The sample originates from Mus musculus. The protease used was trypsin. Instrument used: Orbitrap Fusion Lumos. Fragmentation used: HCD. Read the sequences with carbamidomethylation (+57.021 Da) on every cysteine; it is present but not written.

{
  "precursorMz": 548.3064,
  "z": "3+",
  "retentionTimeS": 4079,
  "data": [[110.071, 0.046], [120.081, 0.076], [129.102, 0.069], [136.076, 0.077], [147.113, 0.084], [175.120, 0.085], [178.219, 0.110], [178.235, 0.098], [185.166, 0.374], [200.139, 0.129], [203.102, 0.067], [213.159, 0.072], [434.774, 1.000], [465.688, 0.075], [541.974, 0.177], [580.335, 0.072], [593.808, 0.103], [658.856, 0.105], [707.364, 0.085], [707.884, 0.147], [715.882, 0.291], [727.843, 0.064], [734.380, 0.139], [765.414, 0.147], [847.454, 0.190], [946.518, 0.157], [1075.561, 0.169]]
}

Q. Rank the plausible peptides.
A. IVNLQEVLSENEKK
Reliability: 99%

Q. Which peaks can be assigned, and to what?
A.
* 129.102 = y1-H2O
* 147.113 = y1
* 185.166 = a2
* 213.159 = b2
* 593.808 = y10-NH3^2
* 658.856 = y11^2
* 707.364 = y12-NH3^2
* 715.882 = y12^2
* 765.414 = y13^2
* 847.454 = y7
* 946.518 = y8
* 1075.561 = y9